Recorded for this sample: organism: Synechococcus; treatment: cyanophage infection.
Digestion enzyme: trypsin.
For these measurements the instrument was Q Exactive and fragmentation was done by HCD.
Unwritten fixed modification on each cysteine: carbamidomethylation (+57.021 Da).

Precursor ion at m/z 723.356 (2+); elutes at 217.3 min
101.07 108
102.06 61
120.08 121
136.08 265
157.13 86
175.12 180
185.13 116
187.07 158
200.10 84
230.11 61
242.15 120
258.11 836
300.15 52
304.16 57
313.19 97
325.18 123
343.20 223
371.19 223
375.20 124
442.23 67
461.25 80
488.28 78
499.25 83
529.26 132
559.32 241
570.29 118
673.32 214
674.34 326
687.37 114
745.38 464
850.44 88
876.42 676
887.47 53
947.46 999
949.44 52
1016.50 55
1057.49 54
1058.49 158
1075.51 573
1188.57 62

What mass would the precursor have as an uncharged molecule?
Neutral mass = 2 × (m/z − 1.00728) = 1444.697 Da.

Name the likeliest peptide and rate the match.
1) ADALQAMADALAER - very strong

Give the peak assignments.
{"175.12": "y1", "304.16": "y2", "375.20": "y3", "488.28": "y4", "559.32": "y5", "674.34": "y6", "745.38": "y7", "876.42": "y8", "947.46": "y9", "1075.51": "y10", "187.07": "b2", "258.11": "b3", "371.19": "b4", "499.25": "b5", "570.29": "b6", "1058.49": "y10-17", "529.26": "y10-18(2+)", "230.11": "a3", "343.20": "a4", "157.13": "int(AL-28)", "185.13": "int(AL)", "200.10": "int(QA)", "242.15": "int(LQ)", "300.15": "int(DAL)", "313.19": "int(ALQ)", "101.07": "Q immonium", "102.06": "E immonium"}

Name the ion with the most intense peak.
m/z 947.46 represents y9, namely the last 9 residues (AMADALAER), charge 1+.